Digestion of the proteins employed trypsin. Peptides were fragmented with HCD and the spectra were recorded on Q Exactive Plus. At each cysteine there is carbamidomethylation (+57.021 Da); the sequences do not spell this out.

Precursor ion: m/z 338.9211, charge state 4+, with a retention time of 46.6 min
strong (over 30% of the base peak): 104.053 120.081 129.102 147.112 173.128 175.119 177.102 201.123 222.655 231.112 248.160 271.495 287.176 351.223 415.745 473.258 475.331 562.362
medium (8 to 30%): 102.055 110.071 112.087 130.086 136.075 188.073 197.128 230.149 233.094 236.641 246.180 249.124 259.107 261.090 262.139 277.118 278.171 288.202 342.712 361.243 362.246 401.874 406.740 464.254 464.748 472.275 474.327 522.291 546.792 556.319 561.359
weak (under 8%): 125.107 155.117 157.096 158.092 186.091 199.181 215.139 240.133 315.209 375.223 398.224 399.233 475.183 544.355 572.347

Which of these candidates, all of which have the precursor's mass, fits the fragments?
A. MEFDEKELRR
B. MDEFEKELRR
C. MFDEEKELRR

It's A: MEFDEKELRR. Compare the matched b and y ions: 8 for A, 5 for B and 5 for C.

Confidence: 99%
Fragment annotation:
* 102.055 = imm. E
* 104.053 = imm. M
* 112.087 = imm. R-NH3
* 120.081 = imm. F
* 158.092 = y1-NH3
* 175.119 = y1
* 222.655 = y3++
* 233.094 = a2
* 261.090 = b2
* 278.171 = y4-H2O++
* 287.176 = y4++
* 342.712 = y5-NH3++
* 351.223 = y5++
* 399.233 = internal-ELR
* 406.740 = y6-H2O++
* 415.745 = y6++
* 464.254 = y7-H2O++
* 464.748 = y7-NH3++
* 473.258 = y7++
* 546.792 = y8++
* 556.319 = y4-NH3